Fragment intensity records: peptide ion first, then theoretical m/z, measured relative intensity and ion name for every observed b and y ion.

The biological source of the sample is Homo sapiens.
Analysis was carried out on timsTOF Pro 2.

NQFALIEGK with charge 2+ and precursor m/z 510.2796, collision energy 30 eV
mass=243.109;height=2527 b2
mass=333.177;height=10000 y3
mass=390.177;height=2527 b3
mass=446.261;height=2737 y4
mass=461.214;height=5264 b4
mass=559.345;height=7578 y5
mass=630.382;height=7158 y6
mass=777.451;height=1053 y7

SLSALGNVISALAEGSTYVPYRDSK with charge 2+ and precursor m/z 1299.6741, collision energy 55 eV
mass=505.273;height=5186 y4
mass=742.409;height=9814 b8
mass=765.389;height=4629 y6
mass=864.457;height=4629 y7
mass=1272.622;height=8335 y11
mass=1326.726;height=3889 b14
mass=1401.664;height=10000 y12

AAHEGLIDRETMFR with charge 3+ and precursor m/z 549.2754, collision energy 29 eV
mass=280.140;height=633 b3
mass=409.183;height=2341 b4
mass=420.213;height=10000 y6²⁺
mass=453.228;height=1836 y3
mass=477.727;height=2279 y7²⁺
mass=482.254;height=633 b9²⁺
mass=534.269;height=2025 y8²⁺
mass=554.276;height=633 y4
mass=619.322;height=3923 y10²⁺
mass=683.843;height=6201 y11²⁺
mass=752.372;height=1709 y12²⁺
mass=787.891;height=2089 y13²⁺
mass=807.400;height=2468 b8

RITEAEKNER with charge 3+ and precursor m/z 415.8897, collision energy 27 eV
mass=175.119;height=806 y1
mass=270.192;height=515 b2
mass=304.162;height=1578 y2
mass=371.240;height=1063 b3
mass=373.693;height=395 y6²⁺
mass=418.204;height=6396 y3
mass=438.215;height=669 y7²⁺
mass=471.754;height=1492 b8²⁺
mass=488.738;height=515 y8²⁺
mass=500.283;height=10000 b4
mass=546.299;height=5010 y4
mass=571.320;height=3276 b5
mass=675.342;height=1921 y5
mass=700.362;height=669 b6
mass=746.379;height=1012 y6
mass=828.457;height=480 b7
mass=875.422;height=669 y7
mass=976.469;height=360 y8
mass=1089.553;height=1115 y9

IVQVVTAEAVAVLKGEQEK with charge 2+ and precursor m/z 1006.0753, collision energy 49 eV
mass=341.218;height=10000 b3
mass=440.287;height=2122 b4
mass=539.355;height=3132 b5
mass=590.278;height=5557 y5
mass=711.440;height=5254 b7
mass=718.373;height=4141 y6
mass=831.457;height=5757 y7
mass=930.525;height=1313 y8
mass=1001.563;height=1212 y9
mass=1100.631;height=2524 y10
mass=1171.668;height=5654 y11
mass=1300.711;height=3435 y12
mass=1371.748;height=2222 y13
mass=1472.796;height=1212 y14

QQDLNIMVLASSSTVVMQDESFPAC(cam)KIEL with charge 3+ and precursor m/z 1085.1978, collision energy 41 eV
mass=415.726;height=2391 y7²⁺
mass=502.324;height=10000 y4
mass=662.354;height=9351 y5
mass=712.362;height=5000 b6
mass=830.444;height=7395 y7
mass=942.471;height=6956 b8
mass=1055.555;height=2610 b9
mass=1064.544;height=7176 y9

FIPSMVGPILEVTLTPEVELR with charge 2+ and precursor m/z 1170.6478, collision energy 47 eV
mass=576.285;height=6777 b5
mass=675.353;height=10000 b6
mass=1057.589;height=4575 y9
mass=1285.700;height=5762 y11
mass=1384.755;height=8813 b13
mass=1608.921;height=1864 y14
mass=1665.942;height=6777 y15

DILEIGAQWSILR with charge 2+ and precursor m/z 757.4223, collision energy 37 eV
mass=288.203;height=2876 y2
mass=342.202;height=10000 b3
mass=401.287;height=3289 y3
mass=471.245;height=6025 b4
mass=488.319;height=8906 y4
mass=584.329;height=3425 b5
mass=641.350;height=3835 b6
mass=674.398;height=7944 y5
mass=712.388;height=6714 b7
mass=802.457;height=1781 y6
mass=873.494;height=7397 y7
mass=930.516;height=5889 y8
mass=1043.600;height=6714 y9
mass=1172.642;height=1644 y10
mass=1285.726;height=1370 y11

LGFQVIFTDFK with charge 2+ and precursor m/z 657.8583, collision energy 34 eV
mass=294.181;height=7314 y2
mass=318.181;height=3582 b3
mass=510.256;height=5225 y4
mass=545.308;height=8062 b5
mass=657.324;height=10000 y5
mass=770.408;height=7910 y6
mass=869.477;height=1791 y7
mass=997.535;height=8359 y8
mass=1201.625;height=1493 y10

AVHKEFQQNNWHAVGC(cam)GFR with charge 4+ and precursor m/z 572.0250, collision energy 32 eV
mass=308.172;height=7476 b3
mass=436.267;height=4841 b4
mass=452.216;height=4631 y8²⁺
mass=539.240;height=1053 y4
mass=545.256;height=2316 y9²⁺
mass=565.309;height=4736 b5
mass=596.261;height=8105 y5
mass=602.277;height=1053 y10²⁺
mass=659.299;height=5791 y11²⁺
mass=695.329;height=10000 y6
mass=712.378;height=3369 b6
mass=723.328;height=3157 y12²⁺
mass=766.366;height=10000 y7
mass=787.357;height=2106 y13²⁺
mass=903.425;height=2737 y8

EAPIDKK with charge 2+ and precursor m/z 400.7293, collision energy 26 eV
mass=275.208;height=3579 y2
mass=298.140;height=2305 b3
mass=390.235;height=4731 y3
mass=503.319;height=3169 y4
mass=600.372;height=10000 y5
mass=654.346;height=411 b6

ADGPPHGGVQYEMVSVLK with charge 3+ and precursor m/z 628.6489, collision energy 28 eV
mass=446.297;height=7461 y4
mass=458.717;height=7935 b10²⁺
mass=545.366;height=5874 y5
mass=604.770;height=5557 b12²⁺
mass=676.406;height=9683 y6
mass=805.449;height=7144 y7
mass=968.512;height=1746 y8
mass=1079.490;height=1587 b11
mass=1208.533;height=4443 b12
mass=1339.574;height=10000 b13

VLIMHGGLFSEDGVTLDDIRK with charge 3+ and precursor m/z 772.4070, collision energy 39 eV
mass=213.160;height=3203 b2
mass=326.186;height=1641 b6²⁺
mass=326.244;height=2188 b3
mass=380.222;height=3828 y6²⁺
mass=416.298;height=9297 y3
mass=430.745;height=8984 y7²⁺
mass=480.280;height=3047 y8²⁺
mass=484.773;height=2188 b9²⁺
mass=508.790;height=10000 y9²⁺
mass=531.325;height=6094 y4
mass=566.304;height=7266 y10²⁺
mass=594.343;height=3047 b5
mass=646.352;height=3906 y5
mass=650.324;height=1797 b12²⁺
mass=651.365;height=2031 b6
mass=674.341;height=4922 y12²⁺
mass=678.834;height=7109 b13²⁺
mass=708.386;height=5391 b7
mass=759.436;height=7500 y6
mass=778.893;height=9688 b15²⁺
mass=821.470;height=4219 b8
mass=860.484;height=3203 y7
mass=861.439;height=5938 y16²⁺
mass=929.968;height=859 y17²⁺
mass=959.552;height=3359 y8
mass=968.539;height=2578 b9
mass=1016.573;height=3672 y9
mass=1052.031;height=5234 y19²⁺
mass=1055.571;height=1797 b10
mass=1108.573;height=2109 y20²⁺
mass=1131.600;height=3281 y10
mass=1184.613;height=4375 b11
mass=1260.643;height=3828 y11
mass=1299.640;height=2422 b12
mass=1347.675;height=1797 y12
mass=1356.662;height=4688 b13
mass=1455.730;height=2891 b14
mass=1494.743;height=781 y13

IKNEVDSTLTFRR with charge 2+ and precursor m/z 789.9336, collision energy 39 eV
mass=478.288;height=6431 y3
mass=485.272;height=10000 b4
mass=692.420;height=1428 y5
mass=699.367;height=7285 b6
mass=793.468;height=6714 y6
mass=880.500;height=5142 y7
mass=995.527;height=5859 y8
mass=1094.595;height=3286 y9
mass=1223.638;height=6284 y10
mass=1337.681;height=3857 y11
mass=1404.748;height=3000 b12